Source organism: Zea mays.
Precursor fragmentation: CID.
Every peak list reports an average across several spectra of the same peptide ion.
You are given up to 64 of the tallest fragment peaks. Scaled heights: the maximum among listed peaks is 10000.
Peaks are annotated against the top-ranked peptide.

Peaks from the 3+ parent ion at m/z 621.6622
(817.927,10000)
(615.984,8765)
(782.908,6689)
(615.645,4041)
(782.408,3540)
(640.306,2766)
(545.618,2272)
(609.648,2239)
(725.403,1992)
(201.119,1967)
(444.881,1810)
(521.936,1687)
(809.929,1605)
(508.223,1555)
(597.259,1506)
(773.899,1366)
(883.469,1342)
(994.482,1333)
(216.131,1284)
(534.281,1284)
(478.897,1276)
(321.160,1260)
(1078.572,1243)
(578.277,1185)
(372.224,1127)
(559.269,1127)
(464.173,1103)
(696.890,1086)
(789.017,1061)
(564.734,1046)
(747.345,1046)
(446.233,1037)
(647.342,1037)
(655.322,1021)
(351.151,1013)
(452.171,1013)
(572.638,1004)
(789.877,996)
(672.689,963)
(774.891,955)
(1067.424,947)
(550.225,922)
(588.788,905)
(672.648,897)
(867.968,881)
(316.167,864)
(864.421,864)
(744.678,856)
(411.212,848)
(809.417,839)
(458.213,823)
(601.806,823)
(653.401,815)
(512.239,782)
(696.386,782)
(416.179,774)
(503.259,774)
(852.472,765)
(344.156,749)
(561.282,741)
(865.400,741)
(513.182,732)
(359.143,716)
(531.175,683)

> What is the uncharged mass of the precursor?
The value is 1861.965 Da, the product of (m/z − 1.00728) and 3.

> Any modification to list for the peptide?
Yes, namely deamidation on Q10.

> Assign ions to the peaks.
* 446.23 = y4
* 503.26 = y5
* 640.31 = y6
* 852.47 = y8
* 1078.57 = y10
* 647.34 = y12(2+)
* 696.89 = y13(2+)
* 725.40 = y14(2+)
* 782.41 = y15(2+)
* 817.93 = y16(2+)
* 545.62 = y16(3+)
* 773.90 = y15-NH3(2+)
* 809.42 = y16-NH3(2+)
* 994.48 = b10-NH3
* 201.12 = a2
* 615.65 = precursor-H2O(3+)
* 615.98 = precursor-NH3(3+)
* 216.13 = internal SK
* 372.22 = internal GVSK
* 782.91 = y15(2+) M+1
* 809.93 = y16-NH3(2+) M+1

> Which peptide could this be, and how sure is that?
EVANGVSKPQ(deam)VIHGPSSR (0.98)